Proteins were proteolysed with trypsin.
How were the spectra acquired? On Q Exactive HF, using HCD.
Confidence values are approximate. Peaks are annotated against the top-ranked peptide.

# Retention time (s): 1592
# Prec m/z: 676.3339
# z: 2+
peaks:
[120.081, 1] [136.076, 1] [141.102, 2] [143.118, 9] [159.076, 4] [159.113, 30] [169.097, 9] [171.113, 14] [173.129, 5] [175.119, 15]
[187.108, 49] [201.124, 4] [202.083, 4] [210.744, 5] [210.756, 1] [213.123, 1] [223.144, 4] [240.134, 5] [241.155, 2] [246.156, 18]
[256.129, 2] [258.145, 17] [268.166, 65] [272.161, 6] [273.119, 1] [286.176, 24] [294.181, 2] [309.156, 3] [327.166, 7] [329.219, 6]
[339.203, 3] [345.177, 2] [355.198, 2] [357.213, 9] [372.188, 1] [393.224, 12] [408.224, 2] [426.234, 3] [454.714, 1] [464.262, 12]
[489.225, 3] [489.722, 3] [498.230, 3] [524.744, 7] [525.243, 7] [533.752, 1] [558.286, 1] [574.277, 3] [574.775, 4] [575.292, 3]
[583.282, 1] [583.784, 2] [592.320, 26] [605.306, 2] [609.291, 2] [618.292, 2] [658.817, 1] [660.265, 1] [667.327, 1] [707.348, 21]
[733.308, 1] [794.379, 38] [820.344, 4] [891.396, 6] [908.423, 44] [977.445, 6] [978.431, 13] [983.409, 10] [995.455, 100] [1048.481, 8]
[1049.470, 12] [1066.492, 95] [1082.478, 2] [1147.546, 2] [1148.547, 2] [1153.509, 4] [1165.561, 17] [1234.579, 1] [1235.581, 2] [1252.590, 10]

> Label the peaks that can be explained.
175.119 is y1+, 246.156 is y2+, 393.224 is y3+, 464.262 is y4+, 592.320 is y5+, 707.348 is y6+, 794.379 is y7+, 908.423 is y8+, 454.714 is y8++, 995.455 is y9+, 498.230 is y9++, 1066.492 is y10+, 533.752 is y10++, 1165.561 is y11+, 583.282 is y11++, 1252.590 is y12+, 187.108 is b2+, 286.176 is b3+, 357.213 is b4+, 558.286 is b6+, 575.292 is y5-NH3+, 891.396 is y8-NH3+, 977.445 is y9-H2O+, 978.431 is y9-NH3+, 489.225 is y9-H2O++, 489.722 is y9-NH3++, 1048.481 is y10-H2O+, 1049.470 is y10-NH3+, 524.744 is y10-H2O++, 1147.546 is y11-H2O+, 574.277 is y11-H2O++, 574.775 is y11-NH3++, 1234.579 is y12-H2O+, 618.292 is y12-NH3++, 169.097 is b2-H2O+, 268.166 is b3-H2O+, 339.203 is b4-H2O+, 426.234 is b5-H2O+, 159.113 is a2+, 329.219 is a4+, 667.327 is precursor-H2O++, 143.118 is internal-VA-CO, 159.076 is internal-AS, 171.113 is internal-VA, 202.083 is internal-SN, 240.134 is internal-SVA-H2O, 258.145 is internal-SVA, 273.119 is internal-ASN, 345.177 is internal-SVAS, 372.188 is internal-VASN, 120.081 is immonium F, 525.243 is y10-H2O++ M+1, 1148.547 is y11-H2O+ M+1

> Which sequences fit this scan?
VSVASNSDQAFAR (high)
Looks chimeric with: TVAVYSDADADAR/2 at m/z 677.32, with 201.124 is b2+, 272.161 is b3+, 733.308 is y7+, 820.344 is y8+, 983.409 is y9+, 1082.478 is y10+, 1153.509 is y11+